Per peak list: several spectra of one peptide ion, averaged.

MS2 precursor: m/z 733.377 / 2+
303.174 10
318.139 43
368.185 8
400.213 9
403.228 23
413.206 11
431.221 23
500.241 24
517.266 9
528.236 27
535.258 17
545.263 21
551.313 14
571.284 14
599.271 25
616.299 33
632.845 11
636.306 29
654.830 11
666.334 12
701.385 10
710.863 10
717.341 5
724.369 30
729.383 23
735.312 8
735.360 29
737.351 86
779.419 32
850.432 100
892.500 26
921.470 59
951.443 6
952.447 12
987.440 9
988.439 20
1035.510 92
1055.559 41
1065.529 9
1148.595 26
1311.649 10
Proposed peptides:
* PGYLNALTTTMGAR	99%
PTMs: none | Formula: C63H104N18O20S | Intensity explained: 69% | Bonds covered: 9 of 13 | Stretches of unproven order: P1-G2, T10-M11, G12-R14
Marked peaks: 303.174 -> y3; 535.258 -> y5; 636.306 -> y6; 737.351 -> y7; 850.432 -> y8; 921.470 -> y9; 1035.510 -> y10; 1148.595 -> y11; 1311.649 -> y12; 318.139 -> b3; 431.221 -> b4; 545.263 -> b5; 616.299 -> b6; 729.383 -> b7; 528.236 -> b5-NH3; 599.271 -> b6-NH3; 403.228 -> a4; 517.266 -> a5; 701.385 -> a7; 724.369 -> precursor-H2O 2+; 400.213 -> int NALT

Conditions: The sample was prepared from Zea mays. Ion dissociation was performed by CID.